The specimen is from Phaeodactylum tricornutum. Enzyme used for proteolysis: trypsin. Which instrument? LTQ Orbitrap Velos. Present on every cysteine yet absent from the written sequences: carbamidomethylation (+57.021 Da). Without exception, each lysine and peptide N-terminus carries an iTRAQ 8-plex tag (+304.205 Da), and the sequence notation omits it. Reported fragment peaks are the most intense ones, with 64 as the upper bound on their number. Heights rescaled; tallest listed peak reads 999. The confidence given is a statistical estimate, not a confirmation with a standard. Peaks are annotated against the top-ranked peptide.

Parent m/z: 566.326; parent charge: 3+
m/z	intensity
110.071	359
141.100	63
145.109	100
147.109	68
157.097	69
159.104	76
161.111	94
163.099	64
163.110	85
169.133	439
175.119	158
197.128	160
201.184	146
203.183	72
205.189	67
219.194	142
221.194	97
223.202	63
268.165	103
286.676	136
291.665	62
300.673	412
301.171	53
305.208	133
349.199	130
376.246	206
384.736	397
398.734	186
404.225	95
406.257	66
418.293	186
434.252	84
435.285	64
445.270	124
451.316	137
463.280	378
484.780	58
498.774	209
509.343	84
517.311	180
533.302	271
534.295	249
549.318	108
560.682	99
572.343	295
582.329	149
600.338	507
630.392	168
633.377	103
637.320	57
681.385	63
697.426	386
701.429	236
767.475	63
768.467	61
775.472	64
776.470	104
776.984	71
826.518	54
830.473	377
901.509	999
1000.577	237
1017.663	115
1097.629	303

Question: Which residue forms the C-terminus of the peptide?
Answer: R (arginine).

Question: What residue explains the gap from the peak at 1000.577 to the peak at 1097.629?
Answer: Spacing 97.052 -> proline (P), residue mass 97.053.

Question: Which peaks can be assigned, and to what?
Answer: y1 at 175.119; y4 at 404.225; y5 at 517.311; y6 at 630.392; y7 at 701.429; y8 at 830.473; y9 at 901.509; y10 at 1000.577; y11 at 1097.629; y11^2 at 549.318; b1 at 376.246; b2 at 463.280; b3 at 600.338; b3^2 at 300.673; b4^2 at 349.199; b5^2 at 398.734; b6^2 at 434.252; b7^2 at 498.774; b8^2 at 534.295; b2-H2O at 445.270; b3-H2O at 582.329; b3-H2O^2 at 291.665; a2 at 435.285; a3 at 572.343; int(PV-CO) at 169.133; int(PV) at 197.128; int(PVA) at 268.165; immonium H at 110.071

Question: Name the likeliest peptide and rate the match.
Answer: ASHPVAQ(+0.98)AILTGAR (near certain)

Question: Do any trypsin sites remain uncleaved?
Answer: No.

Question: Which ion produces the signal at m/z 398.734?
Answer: The peak at m/z 398.734 belongs to b5^2, i.e. the first 5 residues (ASHPV), charge 2+.

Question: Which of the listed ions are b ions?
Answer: b1, b2, b3, b4, b5, b6, b7 and b8.

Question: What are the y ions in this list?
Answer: y1, y4, y5, y6, y7, y8, y9, y10 and y11.